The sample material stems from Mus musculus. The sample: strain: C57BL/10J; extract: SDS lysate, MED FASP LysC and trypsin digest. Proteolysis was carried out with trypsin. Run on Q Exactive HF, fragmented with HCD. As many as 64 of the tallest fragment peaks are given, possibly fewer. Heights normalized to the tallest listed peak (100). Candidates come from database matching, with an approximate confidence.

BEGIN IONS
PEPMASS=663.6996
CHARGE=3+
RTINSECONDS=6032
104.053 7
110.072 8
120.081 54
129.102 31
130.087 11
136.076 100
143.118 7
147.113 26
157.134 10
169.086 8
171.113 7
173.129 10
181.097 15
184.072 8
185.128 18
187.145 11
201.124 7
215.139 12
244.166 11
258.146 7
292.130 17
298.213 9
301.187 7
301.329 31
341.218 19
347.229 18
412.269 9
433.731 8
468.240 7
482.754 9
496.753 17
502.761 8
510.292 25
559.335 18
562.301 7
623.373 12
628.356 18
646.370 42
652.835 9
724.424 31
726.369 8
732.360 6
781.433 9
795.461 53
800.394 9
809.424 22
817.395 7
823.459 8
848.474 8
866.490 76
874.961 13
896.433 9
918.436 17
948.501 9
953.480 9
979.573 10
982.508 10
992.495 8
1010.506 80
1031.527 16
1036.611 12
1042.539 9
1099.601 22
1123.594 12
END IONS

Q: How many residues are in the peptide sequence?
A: A total of 19 residues.

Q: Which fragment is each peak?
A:
  147.113 y1 +K
  347.229 y3 +SL
  510.292 y4 +Y
  623.373 y5 +L
  724.424 y6 +T
  795.461 y7 +A
  866.490 y8 +A
  979.573 y9 +L
  1036.611 y10 +G
  412.269 b4
  559.335 b5 +F
  646.370 b6 +S
  809.424 b7 +Y
  433.731 b8++ +G
  953.480 b9 +S
  1010.506 b10 +G
  1123.594 b11 +L
  562.301 b11++
  129.102 y1-H2O
  130.087 y1-NH3
  848.474 y8-H2O
  120.081 b2-NH3++
  628.356 b6-H2O
  468.240 b9-H2O++
  992.495 b10-H2O
  496.753 b10-H2O++
  781.433 a7
  982.508 a10
  143.118 internal GL-CO
  157.134 internal LA-CO
  171.113 internal GL
  173.129 internal SL-CO
  185.128 internal LA
  187.145 internal TL-CO
  201.124 internal SL
  215.139 internal TL
  258.146 internal SGL
  136.076 imm(Y)

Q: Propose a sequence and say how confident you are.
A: RVGVFSYGSGLAATLYSLK, 0.99

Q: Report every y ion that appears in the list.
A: y1, y3, y4, y5, y6, y7, y8, y9 and y10.